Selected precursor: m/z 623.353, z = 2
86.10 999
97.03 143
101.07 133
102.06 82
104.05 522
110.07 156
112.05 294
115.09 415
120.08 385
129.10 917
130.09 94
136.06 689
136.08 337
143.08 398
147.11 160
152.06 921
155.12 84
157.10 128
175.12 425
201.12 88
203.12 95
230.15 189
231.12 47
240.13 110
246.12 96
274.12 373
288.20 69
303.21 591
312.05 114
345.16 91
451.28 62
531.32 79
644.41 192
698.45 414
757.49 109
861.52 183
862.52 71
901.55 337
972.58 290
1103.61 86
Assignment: [+43.0058]-VMAGSLLLDKR (0.99)
Modified residues: carbamylation on the N-terminus
Protein: Cytoplasmic FMR1-interacting protein 1 (CYFIP1, Q7L576)
Protein's organism: Homo sapiens
Order taken from the database: G4-S5, L8-D9
Peaks accounted for:
  86.10 immonium L/I
  104.05 immonium M
  115.09 a1
  143.08 b1
  175.12 y1
  201.12 int. SL
  246.12 a2
  274.12 b2
  303.21 y2
  345.16 b3
  451.28 y8^2
  531.32 y4
  644.41 y5
  757.49 y6
  901.55 y8
  972.58 y9

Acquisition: Sample species: Homo sapiens. The sample: material: lung tissue; clinical group: lung squamous cell carcinoma tumor; method: label-free LC-MS/MS, Q Exactive, basic reversed-phase fractionation; fraction: bRPLC fraction 05. Peptides were produced with trypsin as the protease. Fragmentation method: HCD.